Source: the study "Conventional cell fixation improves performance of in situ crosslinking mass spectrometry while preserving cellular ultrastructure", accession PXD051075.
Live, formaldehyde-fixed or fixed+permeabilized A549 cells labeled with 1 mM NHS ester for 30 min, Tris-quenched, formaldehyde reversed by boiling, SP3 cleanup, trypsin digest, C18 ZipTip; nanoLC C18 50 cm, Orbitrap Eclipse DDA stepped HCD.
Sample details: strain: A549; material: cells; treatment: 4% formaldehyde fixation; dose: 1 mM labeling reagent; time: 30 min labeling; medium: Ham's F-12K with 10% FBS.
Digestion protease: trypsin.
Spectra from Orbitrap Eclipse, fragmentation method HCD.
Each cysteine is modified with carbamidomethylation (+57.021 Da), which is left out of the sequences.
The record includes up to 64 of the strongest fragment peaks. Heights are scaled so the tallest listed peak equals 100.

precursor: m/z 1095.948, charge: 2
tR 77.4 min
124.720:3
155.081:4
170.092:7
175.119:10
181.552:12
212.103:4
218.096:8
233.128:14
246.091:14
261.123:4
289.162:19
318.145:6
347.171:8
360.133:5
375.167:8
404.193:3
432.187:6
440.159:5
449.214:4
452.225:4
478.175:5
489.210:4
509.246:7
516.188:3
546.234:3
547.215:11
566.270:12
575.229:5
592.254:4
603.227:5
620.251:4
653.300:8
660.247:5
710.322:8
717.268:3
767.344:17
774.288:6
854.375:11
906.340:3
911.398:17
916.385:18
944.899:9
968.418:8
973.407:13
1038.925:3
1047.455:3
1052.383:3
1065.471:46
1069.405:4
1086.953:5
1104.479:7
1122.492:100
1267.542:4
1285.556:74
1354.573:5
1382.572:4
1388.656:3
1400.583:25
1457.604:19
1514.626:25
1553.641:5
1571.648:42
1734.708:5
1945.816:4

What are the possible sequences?
NMGGPYGGGN(deam)YGPGGSGGSGGYGGR [0.99]

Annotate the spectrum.
y1 175.119, y3 289.162, y4 452.225, y5 509.246, y6 566.270, y7 653.300, y8 710.322, y9 767.344, y10 854.375, y11 911.398, y12 968.418, y13 1065.471, y14 1122.492, y15 1285.556, y16 1400.583, y17 1457.604, y18 1514.626, y19 1571.648, y20 1734.708, y21++ 916.385, y22++ 944.899, y23 1945.816, y23++ 973.407, y24++ 1038.925, b2 246.091, b4 360.133, b6 620.251, b10 906.340, b11 1069.405, y13-H2O 1047.455, y14-H2O 1104.479, y15-H2O 1267.542, y16-H2O 1382.572, y19-H2O 1553.641, b5-NH3 440.159, b6-NH3 603.227, b7-NH3 660.247, b8-NH3 717.268, b9-NH3 774.288, b11-NH3 1052.383, a2 218.096, a6 592.254, precursor-H2O++ 1086.953, int(GP) 155.081, int(GGP) 212.103, int(PY-CO) 233.128, int(PY) 261.123, int(GPY) 318.145, int(GGPY) 375.167, int(PYGGG) 432.187, int(PYGGGN(deam)) 547.215

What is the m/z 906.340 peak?
That peak, m/z 906.340, is b10: the first 10 residues (NMGGPYGGGN), charge 1+.